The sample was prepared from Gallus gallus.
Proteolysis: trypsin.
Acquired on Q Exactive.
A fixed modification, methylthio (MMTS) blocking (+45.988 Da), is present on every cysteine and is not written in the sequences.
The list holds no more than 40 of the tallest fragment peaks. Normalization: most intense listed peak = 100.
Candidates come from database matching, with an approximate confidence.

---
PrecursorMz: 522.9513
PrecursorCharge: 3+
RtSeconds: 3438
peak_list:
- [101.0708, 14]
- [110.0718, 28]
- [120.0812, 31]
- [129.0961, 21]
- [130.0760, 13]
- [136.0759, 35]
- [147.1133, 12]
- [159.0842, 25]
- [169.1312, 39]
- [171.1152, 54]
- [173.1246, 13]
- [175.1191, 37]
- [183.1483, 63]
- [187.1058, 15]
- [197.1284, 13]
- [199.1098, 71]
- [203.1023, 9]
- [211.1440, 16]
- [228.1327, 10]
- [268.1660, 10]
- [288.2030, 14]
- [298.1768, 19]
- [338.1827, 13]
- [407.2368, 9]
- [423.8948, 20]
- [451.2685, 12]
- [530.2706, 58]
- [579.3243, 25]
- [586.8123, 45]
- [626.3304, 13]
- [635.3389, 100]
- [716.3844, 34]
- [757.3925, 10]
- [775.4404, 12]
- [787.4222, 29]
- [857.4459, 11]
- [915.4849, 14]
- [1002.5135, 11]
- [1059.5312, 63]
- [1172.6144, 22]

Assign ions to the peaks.
175.1191 = y1 +R, 338.1827 = y2 +Y, 451.2685 = y3 +I, 579.3243 = y4 +Q, 716.3844 = y5 +H, 787.4222 = y6 +A, 915.4849 = y7 +Q, 1002.5135 = y8 +S, 1059.5312 = y9 +G, 530.2706 = y9(2+), 1172.6144 = y10 +L, 586.8123 = y10(2+), 635.3389 = y11(2+) +P, 423.8948 = y11(3+), 199.1098 = b2 +TP, 298.1768 = b3 +V, 626.3304 = y11-H2O(2+), 171.1152 = a2, 183.1483 = internal PL-CO, 197.1284 = internal PV, 211.1440 = internal PL, 268.1660 = internal PLG, 101.0708 = immonium Q, 110.0718 = immonium H, 136.0759 = immonium Y

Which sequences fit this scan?
TPVPLGSQAHQIYR, probability 99%